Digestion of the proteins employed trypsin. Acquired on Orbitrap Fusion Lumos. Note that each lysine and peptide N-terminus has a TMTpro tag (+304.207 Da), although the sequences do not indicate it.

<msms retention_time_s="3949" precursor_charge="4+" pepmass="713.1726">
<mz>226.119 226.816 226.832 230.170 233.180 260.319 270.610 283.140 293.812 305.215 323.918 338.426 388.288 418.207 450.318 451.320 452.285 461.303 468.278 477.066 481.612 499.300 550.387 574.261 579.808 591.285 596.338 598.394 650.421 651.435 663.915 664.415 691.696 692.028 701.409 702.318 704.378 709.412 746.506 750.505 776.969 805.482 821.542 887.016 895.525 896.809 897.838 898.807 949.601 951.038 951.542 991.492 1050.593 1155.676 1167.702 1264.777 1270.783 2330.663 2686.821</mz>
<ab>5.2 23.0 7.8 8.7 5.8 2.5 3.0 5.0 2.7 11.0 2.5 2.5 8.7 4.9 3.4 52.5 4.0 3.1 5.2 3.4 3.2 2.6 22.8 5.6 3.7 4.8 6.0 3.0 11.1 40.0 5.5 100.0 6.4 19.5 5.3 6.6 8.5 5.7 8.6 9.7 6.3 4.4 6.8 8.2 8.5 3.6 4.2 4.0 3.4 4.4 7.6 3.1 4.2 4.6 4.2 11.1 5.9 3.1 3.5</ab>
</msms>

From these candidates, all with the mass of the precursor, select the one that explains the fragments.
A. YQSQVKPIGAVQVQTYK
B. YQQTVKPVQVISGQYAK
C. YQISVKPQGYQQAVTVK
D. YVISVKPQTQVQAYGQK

C, peptide YQISVKPQGYQQAVTVK.

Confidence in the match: 99%
Labelled peaks: {"226.119": "PQ internal", "283.140": "PQG internal", "305.215": "cleaved tag", "451.320": "y1", "468.278": "b1", "550.387": "y2", "574.261": "PQGYQ internal", "596.338": "b2", "651.435": "y3", "664.415": "b6²⁺", "702.318": "PQGYQQ internal", "709.412": "b3", "750.505": "y4", "776.969": "b8²⁺", "805.482": "b9²⁺", "821.542": "y5", "887.016": "b10²⁺", "895.525": "b5", "949.601": "y6", "951.038": "b11²⁺", "951.542": "b11²⁺ M+1", "1050.593": "b13²⁺"}